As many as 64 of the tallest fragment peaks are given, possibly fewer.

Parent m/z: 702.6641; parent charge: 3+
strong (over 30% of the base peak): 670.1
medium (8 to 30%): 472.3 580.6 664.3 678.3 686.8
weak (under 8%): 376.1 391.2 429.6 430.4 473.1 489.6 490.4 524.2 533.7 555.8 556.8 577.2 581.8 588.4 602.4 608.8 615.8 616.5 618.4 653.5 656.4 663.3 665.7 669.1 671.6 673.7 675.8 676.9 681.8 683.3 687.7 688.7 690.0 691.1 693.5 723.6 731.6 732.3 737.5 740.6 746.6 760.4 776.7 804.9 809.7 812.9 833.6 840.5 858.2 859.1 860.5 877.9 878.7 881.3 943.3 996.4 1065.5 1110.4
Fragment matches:
- y3 +SER, 391.2
- y6 +GAV, 618.4
- y9 +PPM, 943.3
- y10 +S[+79.9663], 1110.4
- b8, 996.4
- b9-H3PO4, 1065.5
- y9++ or y4-H2O, 472.3
- prec-H3PO4+++, 670.1
Top hit: [+229.1629]-SSSGLATYS[+79.9663]PPMGAVSER, high, 90%
Modifications: a TMT 6/10/11-plex tag on the N-terminus and phosphorylation on S9 | Elemental formula: C83[13C]4H142N22[15N]O33PS | Theoretical neutral mass: 2104.9703 Da | Intensity explained: 36% | Bond coverage: 4 of 17 | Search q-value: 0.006 | Source protein: Neurofibromin (Nf1, Q04690) | Neutral mass: 2104.970 Da | Stretches of unproven order: S1-Y8, P10-M12, G13-V15, S16-R18

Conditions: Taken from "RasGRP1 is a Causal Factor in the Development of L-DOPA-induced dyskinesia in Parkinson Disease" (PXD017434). Organism: Mus musculus. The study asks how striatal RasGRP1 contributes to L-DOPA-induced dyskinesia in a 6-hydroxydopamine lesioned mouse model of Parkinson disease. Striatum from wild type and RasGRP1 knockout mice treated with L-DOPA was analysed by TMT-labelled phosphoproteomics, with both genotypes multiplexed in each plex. The sample: material: striatum; treatment: L-DOPA; extract: phosphopeptide enrichment (Fe-NTA). Digested with trypsin. Peptides were fragmented with CID and the spectra were recorded on Orbitrap Fusion. Fragment masses are of low resolution, good to about 0.5 m/z.